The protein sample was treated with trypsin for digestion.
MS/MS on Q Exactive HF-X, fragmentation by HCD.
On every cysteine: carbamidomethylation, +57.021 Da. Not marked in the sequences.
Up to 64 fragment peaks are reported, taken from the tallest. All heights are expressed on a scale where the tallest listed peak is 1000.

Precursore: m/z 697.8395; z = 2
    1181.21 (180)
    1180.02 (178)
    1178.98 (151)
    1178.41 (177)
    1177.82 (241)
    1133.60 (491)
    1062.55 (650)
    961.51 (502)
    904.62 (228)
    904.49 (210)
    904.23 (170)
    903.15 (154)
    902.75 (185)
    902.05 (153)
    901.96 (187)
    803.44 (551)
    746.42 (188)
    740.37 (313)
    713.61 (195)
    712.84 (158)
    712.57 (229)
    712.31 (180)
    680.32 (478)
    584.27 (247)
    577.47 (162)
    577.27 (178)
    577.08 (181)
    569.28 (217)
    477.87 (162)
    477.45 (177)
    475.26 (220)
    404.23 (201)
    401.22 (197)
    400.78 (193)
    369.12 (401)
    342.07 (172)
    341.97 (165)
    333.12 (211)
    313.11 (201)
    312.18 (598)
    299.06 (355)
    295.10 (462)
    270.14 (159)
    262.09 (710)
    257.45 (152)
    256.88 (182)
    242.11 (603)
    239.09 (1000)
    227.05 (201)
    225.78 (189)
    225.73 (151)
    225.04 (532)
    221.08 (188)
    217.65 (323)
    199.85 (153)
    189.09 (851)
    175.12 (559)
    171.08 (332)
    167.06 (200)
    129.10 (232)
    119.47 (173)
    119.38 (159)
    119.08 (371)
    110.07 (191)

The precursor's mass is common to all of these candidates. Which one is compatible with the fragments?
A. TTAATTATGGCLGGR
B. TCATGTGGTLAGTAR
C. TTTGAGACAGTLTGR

TCATGTGGTLAGTAR, choice B.

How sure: 0.99
Interpreted peaks:
y1	175.12
b2	262.09
b3	333.12
y4	404.23
y5	475.26
y8	746.42
y9	803.44
y10	904.49
y11	961.51
y12	1062.55
y13	1133.60